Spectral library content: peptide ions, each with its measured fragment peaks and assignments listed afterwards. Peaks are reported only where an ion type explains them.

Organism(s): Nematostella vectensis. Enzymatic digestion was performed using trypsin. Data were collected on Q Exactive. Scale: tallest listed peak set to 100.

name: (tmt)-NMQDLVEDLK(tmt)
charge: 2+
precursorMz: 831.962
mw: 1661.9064
n	mz	intensity	Ion
1	230.169	87	intact tag
2	316.217	11	a1
3	344.212	43	b1
4	376.274	44	y1
5	447.257	16	a2
6	475.252	22	b2
7	489.358	100	y2
8	575.315	7	a3
9	603.310	19	b3
10	604.385	21	y3
11	701.310	5	b4-NH3
12	718.336	89	b4
13	733.426	27	y4
14	822.952	12	p-H2O++
15	902.493	5	a6
16	930.488	28	b6
17	945.577	34	y6
18	1059.530	15	b7
19	1060.608	14	y7
20	1171.641	4	y8-NH3
21	1174.557	55	b8
22	1188.664	9	y8
23	1287.639	9	b9
24	1319.702	10	y9
Confidence: 99%

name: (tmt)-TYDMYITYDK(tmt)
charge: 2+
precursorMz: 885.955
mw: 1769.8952
n	mz	intensity	Ion
1	136.075	16	imm(Y)
2	230.169	100	intact tag
3	331.217	12	b1
4	376.275	49	y1
5	609.306	17	b3
6	740.347	9	b4
7	755.410	7	y4
8	903.409	7	b5
Confidence: 99%

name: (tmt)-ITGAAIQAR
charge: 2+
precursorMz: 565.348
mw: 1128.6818
n	mz	intensity	Ion
1	101.071	13	imm(Q)
2	112.087	9	imm(R-NH3)
3	158.092	21	y1-NH3
4	175.118	65	y1
5	229.129	7	y2-NH3
6	230.170	100	intact tag
7	315.258	21	a1
8	343.253	25	b1
9	357.187	7	y3-NH3
10	444.300	5	b2
11	572.359	22	b4
12	643.396	58	b5
13	686.392	13	y7
14	756.479	27	b6
15	787.440	49	y8
16	884.537	11	b7
Confidence: 99%